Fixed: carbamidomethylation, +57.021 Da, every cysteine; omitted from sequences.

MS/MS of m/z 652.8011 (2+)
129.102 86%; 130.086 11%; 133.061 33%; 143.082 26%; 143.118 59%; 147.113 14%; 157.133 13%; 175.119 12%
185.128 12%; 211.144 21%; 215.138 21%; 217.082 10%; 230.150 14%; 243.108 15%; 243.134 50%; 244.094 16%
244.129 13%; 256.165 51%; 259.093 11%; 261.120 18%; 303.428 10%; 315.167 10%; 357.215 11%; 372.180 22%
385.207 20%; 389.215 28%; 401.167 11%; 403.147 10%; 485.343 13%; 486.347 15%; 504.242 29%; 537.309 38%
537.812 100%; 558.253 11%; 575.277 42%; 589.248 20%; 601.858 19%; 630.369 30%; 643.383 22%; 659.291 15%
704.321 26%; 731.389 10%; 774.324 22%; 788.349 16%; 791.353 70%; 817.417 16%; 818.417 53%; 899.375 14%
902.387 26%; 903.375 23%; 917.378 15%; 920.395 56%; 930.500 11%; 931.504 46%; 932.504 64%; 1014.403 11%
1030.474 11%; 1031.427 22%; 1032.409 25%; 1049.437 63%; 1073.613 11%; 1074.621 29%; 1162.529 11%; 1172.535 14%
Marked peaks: 133.061 is y1 | 261.120 is y2 | 389.215 is y3 | 504.242 is y4 | 575.277 is y5 | 704.321 is y6 | 791.353 is y7 | 920.395 is y8 | 1049.437 is y9 | 1162.529 is y10 | 143.082 is b2 | 256.165 is b3 | 385.207 is b4 | 1172.535 is b11 | 243.108 is y2-H2O | 244.094 is y2-NH3 | 558.253 is y5-NH3 | 774.324 is y7-NH3 | 902.387 is y8-H2O | 903.375 is y8-NH3 | 1031.427 is y9-H2O | 1032.409 is y9-NH3 | 357.215 is a4 | 315.167 is internal ADK | 403.147 is internal SEAD
Best candidate: AAIEESEADKQN
Reliability: 99%
Runners-up: -
Mods: none
Error: -1.2 ppm
Intensity explained: 41%
Bond coverage: 10 of 11
Order not shown by the fragments: none

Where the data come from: Cleavage enzyme: trypsin. Fragmentation by HCD.